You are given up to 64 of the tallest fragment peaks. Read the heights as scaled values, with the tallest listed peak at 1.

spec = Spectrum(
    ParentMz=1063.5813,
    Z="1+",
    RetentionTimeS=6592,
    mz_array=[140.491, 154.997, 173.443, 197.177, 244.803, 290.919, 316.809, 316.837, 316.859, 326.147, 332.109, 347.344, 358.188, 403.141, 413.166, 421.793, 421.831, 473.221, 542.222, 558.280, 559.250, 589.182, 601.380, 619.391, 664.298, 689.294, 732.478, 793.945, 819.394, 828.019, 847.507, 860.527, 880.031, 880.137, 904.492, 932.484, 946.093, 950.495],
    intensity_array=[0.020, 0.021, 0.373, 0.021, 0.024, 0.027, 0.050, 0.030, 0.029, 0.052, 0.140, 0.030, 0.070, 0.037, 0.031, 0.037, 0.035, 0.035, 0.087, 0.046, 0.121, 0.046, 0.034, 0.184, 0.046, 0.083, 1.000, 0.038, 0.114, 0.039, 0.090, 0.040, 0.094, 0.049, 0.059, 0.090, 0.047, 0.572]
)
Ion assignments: 732.478: y6, 847.507: y7 +D, 332.109: b3 +SED, 403.141: b4 +A, 559.250: b5 +R, 819.394: b7 +FL, 932.484: b8 +L, 542.222: b5-NH3, 689.294: b6-NH3, 904.492: a8
Best candidate: SEDARFLLI (99%)
Molecular formula: C48H78N12O15
Theoretical neutral mass: 1062.5710 Da
Bond coverage: 6 of 8
Source protein: WD repeat-containing protein 90 (WDR90, Q96KV7)
Position in protein: 937-945
Precursor neutral mass: 1062.574 Da
Residues the ladder does not order: S1-E2, F6-L7

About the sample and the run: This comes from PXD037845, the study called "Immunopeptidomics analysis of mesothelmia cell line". Sample source (organism): Homo sapiens. No protease digestion was performed before the peptides were measured. Source instrument: Orbitrap Fusion.